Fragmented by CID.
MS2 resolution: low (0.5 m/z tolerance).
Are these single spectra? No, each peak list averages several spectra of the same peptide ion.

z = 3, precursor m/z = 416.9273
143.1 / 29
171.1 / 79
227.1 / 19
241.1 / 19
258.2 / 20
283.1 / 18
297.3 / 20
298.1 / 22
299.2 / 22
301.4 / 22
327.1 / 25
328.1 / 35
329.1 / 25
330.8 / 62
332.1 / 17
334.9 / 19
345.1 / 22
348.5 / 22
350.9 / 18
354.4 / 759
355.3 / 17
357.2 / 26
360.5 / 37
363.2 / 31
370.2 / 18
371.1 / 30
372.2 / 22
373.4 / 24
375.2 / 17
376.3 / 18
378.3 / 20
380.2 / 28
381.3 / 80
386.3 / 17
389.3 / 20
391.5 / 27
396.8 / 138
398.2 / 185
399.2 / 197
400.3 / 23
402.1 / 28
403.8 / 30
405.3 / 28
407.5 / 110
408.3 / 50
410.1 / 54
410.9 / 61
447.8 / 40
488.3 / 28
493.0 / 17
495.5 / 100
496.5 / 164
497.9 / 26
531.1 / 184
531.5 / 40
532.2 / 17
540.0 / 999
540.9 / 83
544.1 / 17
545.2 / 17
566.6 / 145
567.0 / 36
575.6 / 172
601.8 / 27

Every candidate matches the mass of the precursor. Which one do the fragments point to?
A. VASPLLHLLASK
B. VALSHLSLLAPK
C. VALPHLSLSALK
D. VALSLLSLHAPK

Choice A, VASPLLHLLASK. Per candidate, the matched b and y ions number 10 for A, 7 for B, 7 for C and 7 for D.

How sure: 0.99
Interpreted peaks: 540.0 y(10)++ | 354.4 y(10)-H2O+++ | 531.1 y(5)+ or y(10)-H2O++ | 575.6 y(11)++ | 496.5 y(9)++ | 566.6 y(11)-H2O++ | 407.5 b(8)-H2O++ | 171.1 b(2)+ | 143.1 a(2)+ | 258.2 b(3)+